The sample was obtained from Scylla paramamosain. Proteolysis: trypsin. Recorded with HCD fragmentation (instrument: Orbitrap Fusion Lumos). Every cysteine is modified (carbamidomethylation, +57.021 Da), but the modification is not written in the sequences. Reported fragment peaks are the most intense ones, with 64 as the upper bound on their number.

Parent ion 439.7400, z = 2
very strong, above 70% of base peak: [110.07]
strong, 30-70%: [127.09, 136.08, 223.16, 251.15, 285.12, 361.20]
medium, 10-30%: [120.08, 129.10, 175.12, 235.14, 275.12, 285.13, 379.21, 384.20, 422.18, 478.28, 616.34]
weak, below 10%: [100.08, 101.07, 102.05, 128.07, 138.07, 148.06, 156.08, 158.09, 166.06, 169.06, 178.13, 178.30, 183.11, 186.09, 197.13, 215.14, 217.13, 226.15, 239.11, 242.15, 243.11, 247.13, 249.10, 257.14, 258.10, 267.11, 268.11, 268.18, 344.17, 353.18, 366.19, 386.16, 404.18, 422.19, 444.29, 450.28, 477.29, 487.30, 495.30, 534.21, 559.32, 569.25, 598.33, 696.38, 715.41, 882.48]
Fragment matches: 175.12 is y1, 487.30 is y4, 616.34 is y5, 715.41 is y6, 158.09 is y1-NH3, 598.33 is y5-H2O, 235.14 is a2, 101.07 is imm(Q), 102.05 is imm(E), 136.08 is imm(Y)
Top hit: YVELQAR
Conf.: 95%
Competing matches: none
Chemical formula: C39H63N11O12 | Error: -0.4 ppm | Share of listed intensity explained: 18% | Bond coverage: 4 of 6 | Protein: Eukaryotic translation initiation factor 3 subunit K (O3P69_001834, A0AAW0UZL5) | Measured neutral mass: 877.465 Da | Order taken from the database: L4-A6